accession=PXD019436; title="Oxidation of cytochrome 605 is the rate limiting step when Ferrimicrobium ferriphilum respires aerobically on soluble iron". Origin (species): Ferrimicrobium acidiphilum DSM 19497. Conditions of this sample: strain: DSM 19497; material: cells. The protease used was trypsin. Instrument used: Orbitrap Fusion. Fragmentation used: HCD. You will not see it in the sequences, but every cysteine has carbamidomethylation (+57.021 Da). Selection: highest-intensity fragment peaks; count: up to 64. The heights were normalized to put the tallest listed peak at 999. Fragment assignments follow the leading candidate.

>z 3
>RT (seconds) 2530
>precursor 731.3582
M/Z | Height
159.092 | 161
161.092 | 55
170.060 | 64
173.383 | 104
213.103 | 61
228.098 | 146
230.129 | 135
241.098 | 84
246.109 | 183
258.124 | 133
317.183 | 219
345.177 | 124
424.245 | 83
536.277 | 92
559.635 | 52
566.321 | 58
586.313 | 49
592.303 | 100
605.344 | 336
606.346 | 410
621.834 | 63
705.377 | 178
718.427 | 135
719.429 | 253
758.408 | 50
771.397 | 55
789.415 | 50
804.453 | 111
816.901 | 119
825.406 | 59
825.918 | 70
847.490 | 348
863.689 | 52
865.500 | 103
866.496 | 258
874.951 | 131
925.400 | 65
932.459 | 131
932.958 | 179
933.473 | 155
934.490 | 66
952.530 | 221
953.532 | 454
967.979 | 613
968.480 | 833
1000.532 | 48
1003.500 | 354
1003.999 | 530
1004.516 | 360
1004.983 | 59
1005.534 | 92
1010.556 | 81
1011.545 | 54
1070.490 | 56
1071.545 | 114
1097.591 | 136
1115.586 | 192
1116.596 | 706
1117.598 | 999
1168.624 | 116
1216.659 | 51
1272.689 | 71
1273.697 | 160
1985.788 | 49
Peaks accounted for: 566.321 (y4) | 847.490 (y7 +PAL) | 424.245 (y7++) | 1010.556 (y8 +Y) | 1097.591 (y9 +S) | 1168.624 (y10 +A) | 825.406 (y14++) | 874.951 (y15++ +V) | 932.459 (y16++ +D) | 967.979 (y17++ +A) | 1003.500 (y18++ +A) | 258.124 (b2 +WA) | 816.901 (y14-NH3++) | 230.129 (a2) | 159.092 (Imm-W) | 932.958 (y16++ isotope) | 968.480 (y17++ isotope) | 1003.999 (y18++ isotope)
Top candidate: WAADVQESHASYPALMLFR
Estimated confidence: confident, 99%
PTMs: none; Chemical formula: C100H146N26O28S; Mass error: +0.3 ppm; Intensity explained: 36%; Bond coverage: 10 of 18; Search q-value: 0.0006; From protein: Uncharacterized protein (FEAC_28350, A0A0D8FQ51); Location: 232-250